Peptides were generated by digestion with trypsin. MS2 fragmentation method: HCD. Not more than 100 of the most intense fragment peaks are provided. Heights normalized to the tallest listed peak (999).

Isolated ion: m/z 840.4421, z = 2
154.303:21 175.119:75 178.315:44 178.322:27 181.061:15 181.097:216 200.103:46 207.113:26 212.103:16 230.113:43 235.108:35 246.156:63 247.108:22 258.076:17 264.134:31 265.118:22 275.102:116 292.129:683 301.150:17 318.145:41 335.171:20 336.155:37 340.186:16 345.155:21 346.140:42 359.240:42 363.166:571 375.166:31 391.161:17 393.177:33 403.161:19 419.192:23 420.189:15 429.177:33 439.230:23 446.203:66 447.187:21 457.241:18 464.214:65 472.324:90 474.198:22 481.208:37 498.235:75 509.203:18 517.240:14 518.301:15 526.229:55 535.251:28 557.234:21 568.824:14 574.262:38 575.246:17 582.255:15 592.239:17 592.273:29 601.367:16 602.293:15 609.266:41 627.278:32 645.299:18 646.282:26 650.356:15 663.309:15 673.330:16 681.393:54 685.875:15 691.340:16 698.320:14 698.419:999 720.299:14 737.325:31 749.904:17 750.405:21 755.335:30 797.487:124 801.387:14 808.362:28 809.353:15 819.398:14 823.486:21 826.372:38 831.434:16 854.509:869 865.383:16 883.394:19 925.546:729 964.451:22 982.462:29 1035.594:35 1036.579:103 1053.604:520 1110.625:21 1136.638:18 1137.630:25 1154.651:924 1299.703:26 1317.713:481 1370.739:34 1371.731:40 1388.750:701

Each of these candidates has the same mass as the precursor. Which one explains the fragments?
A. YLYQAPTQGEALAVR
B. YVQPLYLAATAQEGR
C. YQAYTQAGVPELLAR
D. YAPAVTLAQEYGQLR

Candidate C. Looking at matched b and y ions, we get 1 for A, 1 for B, 21 for C and 2 for D.

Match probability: 99%
Annotation: 175.119 (y1+) | 200.103 (QA internal) | 207.113 (AY-CO internal) | 212.103 (TQ-H2O internal) | 230.113 (TQ internal) | 235.108 (AY internal) | 246.156 (y2+) | 247.108 (YT-H2O internal) | 264.134 (a2+) | 265.118 (YT internal) | 275.102 (b2-NH3+) | 292.129 (b2+) | 301.150 (TQA internal) | 318.145 (AYT-H2O internal) | 335.171 (a3+) | 336.155 (AYT internal) | 340.186 (PEL internal) | 345.155 (b3-H2O+) | 346.140 (b3-NH3+) | 359.240 (y3+) | 363.166 (b3+) | 375.166 (YTQ-H2O internal) | 393.177 (YTQ internal) | 464.214 (QAYT internal) | 472.324 (y4+) | 498.235 (a4+) | 509.203 (b4-NH3+) | 518.301 (y10-H2O++) | 526.229 (b4+) | 568.824 (y11-H2O++) | 601.367 (y5+) | 609.266 (b5-H2O+) | 627.278 (b5+) | 650.356 (y12-H2O++) | 681.393 (y6-NH3+) | 685.875 (y13-H2O++) | 698.419 (y6+) | 737.325 (b6-H2O+) | 749.904 (y14-H2O++) | 750.405 (y14-H2O++ M+1) | 755.335 (b6+) | 797.487 (y7+) | 808.362 (b7-H2O+) | 809.353 (b7-NH3+) | 826.372 (b7+) | 831.434 (prec-H2O++) | 854.509 (y8+) | 865.383 (b8-H2O+) | 883.394 (b8+) | 925.546 (y9+) | 964.451 (b9-H2O+) | 982.462 (b9+) | 1035.594 (y10-H2O+) | 1036.579 (y10-NH3+) | 1053.604 (y10+) | 1136.638 (y11-H2O+) | 1137.630 (y11-NH3+) | 1154.651 (y11+) | 1299.703 (y12-H2O+) | 1317.713 (y12+) | 1370.739 (y13-H2O+) | 1371.731 (y13-NH3+) | 1388.750 (y13+)